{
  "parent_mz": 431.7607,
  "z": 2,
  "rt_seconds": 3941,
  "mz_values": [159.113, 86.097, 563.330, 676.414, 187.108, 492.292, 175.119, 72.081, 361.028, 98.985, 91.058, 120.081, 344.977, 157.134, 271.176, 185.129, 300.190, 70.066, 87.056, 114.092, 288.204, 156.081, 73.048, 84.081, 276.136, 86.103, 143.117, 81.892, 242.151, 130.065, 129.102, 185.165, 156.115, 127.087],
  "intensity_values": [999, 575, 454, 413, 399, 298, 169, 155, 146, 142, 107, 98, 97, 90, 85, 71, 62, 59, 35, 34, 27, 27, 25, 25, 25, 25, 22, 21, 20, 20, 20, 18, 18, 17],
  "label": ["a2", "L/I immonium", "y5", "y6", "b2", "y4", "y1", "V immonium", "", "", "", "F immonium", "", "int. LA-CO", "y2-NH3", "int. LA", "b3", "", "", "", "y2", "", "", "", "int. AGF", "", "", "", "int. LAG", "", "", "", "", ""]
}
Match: SVLAGFLR - 98%
Modified residues: none; Formula: C40H67N11O10; Precursor mass error: -0.5 ppm; Explained intensity: 82%; Backbone bonds with an ion: 5 of 7; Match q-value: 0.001; From protein: EMC1 first beta-propeller domain-containing protein (DPMN_125826, A0A9D4JXJ8); Residues: 197-204; Protein's organism: Dreissena polymorpha; Measured neutral mass: 861.507 Da

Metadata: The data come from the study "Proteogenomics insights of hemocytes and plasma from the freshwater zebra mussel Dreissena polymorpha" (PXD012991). Source organism: Dreissena polymorpha. Digestion protease: trypsin. Instrument for these spectra: Q Exactive.